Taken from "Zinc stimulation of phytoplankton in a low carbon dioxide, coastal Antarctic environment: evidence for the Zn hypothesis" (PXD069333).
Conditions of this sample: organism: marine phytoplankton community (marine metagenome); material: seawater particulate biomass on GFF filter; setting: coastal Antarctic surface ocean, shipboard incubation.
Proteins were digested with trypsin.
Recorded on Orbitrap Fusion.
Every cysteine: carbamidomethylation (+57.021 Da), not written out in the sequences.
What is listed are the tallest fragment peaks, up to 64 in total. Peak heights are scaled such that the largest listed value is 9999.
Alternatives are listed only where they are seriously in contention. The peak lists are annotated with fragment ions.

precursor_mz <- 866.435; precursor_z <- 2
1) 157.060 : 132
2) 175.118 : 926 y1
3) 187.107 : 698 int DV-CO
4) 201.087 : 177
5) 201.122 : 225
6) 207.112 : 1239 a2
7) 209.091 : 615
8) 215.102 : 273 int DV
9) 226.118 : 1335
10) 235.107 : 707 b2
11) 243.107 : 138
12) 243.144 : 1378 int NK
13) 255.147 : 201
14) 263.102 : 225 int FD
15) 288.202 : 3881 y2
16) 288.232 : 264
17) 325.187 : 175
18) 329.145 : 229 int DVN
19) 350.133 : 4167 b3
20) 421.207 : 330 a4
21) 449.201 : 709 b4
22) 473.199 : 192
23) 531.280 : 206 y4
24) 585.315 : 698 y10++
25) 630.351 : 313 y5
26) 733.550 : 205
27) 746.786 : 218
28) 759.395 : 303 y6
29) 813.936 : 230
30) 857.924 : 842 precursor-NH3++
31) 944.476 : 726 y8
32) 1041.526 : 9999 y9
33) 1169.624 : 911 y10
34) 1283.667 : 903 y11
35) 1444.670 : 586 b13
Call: SFDVNKPGQEVQDLR [confident, 99%]
PTMs: none
Molecular formula: C74H118N22O26
Calculated monoisotopic mass: 1730.8588 Da
Intensity explained: 88%
Bonds covered: 11 of 14
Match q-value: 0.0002
Residues whose order the peaks leave open: S1-F2, G8-Q9, Q12-D13